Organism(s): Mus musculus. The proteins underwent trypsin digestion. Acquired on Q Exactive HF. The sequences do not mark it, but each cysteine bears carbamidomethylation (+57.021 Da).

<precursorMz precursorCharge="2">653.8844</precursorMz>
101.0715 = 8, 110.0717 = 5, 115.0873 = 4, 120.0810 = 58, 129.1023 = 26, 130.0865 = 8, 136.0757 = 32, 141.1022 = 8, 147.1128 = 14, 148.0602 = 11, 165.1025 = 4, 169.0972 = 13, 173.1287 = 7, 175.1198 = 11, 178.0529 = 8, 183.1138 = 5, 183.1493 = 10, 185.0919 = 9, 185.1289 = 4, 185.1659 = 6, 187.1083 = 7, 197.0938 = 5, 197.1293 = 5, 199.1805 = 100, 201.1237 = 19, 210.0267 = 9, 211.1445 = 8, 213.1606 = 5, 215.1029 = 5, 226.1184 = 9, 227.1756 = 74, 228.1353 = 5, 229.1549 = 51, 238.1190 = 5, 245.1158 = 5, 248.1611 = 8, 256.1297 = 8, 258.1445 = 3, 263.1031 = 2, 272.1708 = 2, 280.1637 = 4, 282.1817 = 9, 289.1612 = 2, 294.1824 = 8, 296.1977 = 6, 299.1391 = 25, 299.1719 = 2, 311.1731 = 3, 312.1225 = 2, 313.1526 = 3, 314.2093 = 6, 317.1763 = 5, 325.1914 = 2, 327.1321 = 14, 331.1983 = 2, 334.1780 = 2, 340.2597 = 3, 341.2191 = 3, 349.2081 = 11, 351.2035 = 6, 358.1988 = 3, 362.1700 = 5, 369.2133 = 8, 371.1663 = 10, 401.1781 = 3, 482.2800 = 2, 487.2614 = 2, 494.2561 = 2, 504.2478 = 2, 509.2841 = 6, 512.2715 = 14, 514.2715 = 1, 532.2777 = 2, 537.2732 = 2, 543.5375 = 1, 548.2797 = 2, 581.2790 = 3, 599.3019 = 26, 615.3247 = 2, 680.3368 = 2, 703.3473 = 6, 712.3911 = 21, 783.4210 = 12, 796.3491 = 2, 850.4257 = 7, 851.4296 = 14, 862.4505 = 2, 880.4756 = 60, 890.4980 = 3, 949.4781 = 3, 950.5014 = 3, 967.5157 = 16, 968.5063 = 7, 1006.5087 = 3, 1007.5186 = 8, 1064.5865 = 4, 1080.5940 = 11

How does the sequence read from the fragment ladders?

Charge 2+ and m/z 653.8844 put the neutral mass of the precursor at 1305.754 Da.

y ladder, starting at 19.018 for water plus a proton, read from the C-terminus:
y1 147.1128: +128.0950 = K
y2 248.1611: +101.0483 = T
y3 349.2081: +101.0470 = T
y4 512.2715: +163.0634 = Y
y5 599.3019: +87.0304 = S
y6 712.3911: +113.0892 = L/I
y7 783.4210: +71.0299 = A
y8 880.4756: +97.0546 = P
y9 967.5157: +87.0401 = S
y10 1080.5940: +113.0783 = L/I
Last y -> MH+ (whole peptide): 226.17 = perhaps L/I + L/I

Take a proton (1.007) as the start and read the b series from the N-terminus:
b2 227.1756: +226.1683 = perhaps L/I + L/I
b3 340.2597: +113.0841 = L/I

These singly charged ions give only part of the sequence: (226.1683 Da)LSPALSYTTK. Each L may be isoleucine.

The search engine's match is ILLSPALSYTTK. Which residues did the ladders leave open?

IL weighs 226.168, for the gap of 226.1683.
Calculated mass 1305.754 Da; observed 1305.754 Da.

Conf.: confident
Assignments: 129.1023 = y1-H2O, 130.0865 = y1-NH3, 136.0757 = Imm-Y, 141.1022 = int. PA-CO, 147.1128 = y1, 169.0972 = int. PA, 173.1287 = int. LS-CO, 183.1138 = int. LS-H2O, 185.0919 = int. SP, 185.1289 = int. AL, 199.1805 = a2, 201.1237 = int. LS, 227.1756 = b2, 238.1190 = int. SPA-H2O, 248.1611 = y2, 256.1297 = int. SPA, 282.1817 = int. PAL, 296.1977 = int. LLS-H2O, 314.2093 = int. LLS, 331.1983 = y3-H2O, 340.2597 = b3, 349.2081 = y3, 369.2133 = int. LSPA, 494.2561 = y4-H2O, 512.2715 = y4, 532.2777 = int. PALSY, 599.3019 = y5, 712.3911 = y6, 783.4210 = y7, 880.4756 = y8, 967.5157 = y9, 1080.5940 = y10